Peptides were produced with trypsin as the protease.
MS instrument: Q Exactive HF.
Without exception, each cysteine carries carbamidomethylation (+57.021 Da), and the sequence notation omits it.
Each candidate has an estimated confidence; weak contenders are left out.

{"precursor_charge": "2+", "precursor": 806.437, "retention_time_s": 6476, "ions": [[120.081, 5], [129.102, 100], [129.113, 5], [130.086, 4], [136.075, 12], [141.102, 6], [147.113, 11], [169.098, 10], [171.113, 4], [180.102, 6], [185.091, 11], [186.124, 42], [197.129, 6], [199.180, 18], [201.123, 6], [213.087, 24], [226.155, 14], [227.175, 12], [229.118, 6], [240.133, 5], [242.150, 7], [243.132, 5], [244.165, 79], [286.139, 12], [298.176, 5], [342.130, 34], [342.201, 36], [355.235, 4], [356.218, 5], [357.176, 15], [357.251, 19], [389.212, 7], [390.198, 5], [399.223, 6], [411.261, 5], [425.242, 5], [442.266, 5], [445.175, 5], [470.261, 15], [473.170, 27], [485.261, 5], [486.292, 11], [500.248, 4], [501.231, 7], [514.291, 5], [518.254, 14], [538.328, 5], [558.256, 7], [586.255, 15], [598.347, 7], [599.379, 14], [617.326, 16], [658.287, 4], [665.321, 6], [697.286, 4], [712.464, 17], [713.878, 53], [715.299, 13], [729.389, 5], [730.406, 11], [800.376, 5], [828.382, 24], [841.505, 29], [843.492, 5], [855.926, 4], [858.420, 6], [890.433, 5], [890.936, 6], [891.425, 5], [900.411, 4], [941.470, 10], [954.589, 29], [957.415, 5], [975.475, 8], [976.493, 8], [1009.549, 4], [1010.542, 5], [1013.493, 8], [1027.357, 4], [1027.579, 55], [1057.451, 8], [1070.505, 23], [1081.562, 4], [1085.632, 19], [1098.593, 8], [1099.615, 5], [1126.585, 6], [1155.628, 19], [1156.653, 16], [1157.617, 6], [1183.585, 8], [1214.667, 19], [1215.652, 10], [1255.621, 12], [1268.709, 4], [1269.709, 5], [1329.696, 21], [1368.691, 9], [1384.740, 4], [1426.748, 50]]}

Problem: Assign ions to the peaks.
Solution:
mz,ion
129.102,y(1)-H2O
130.086,y(1)-NH3
147.113,y(1)
169.098,b(2)-NH3
186.124,b(2)
226.155,y(2)-H2O
244.165,y(2)
342.130,int(PDE)
356.218,int(IEL)
357.251,y(3)
473.170,int(PDEM)
485.261,int(ELLE)
486.292,y(4)
586.255,int(PDEMI)
599.379,y(5)
658.287,b(6)
712.464,y(6)
713.878,y(12)²⁺
715.299,int(PDEMIE)
841.505,y(7)
900.411,b(8)
954.589,y(8)
1013.493,b(9)
1085.632,y(9)
1126.585,b(10)
1214.667,y(10)
1255.621,b(11)
1329.696,y(11)
1368.691,b(12)
1426.748,y(12)

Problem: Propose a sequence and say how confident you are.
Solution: GKPDEMIELLELPK
Reliability: almost certain, 99%
Probably mixed in: LLDLGAPSIIVQNEK (2+, m/z 805.46): b(2) 227.175, b(3) 342.201, y(3) 390.198, y(4) 518.254, y(5) 617.326, y(6) 730.406, y(7) 843.492, y(9) 1027.579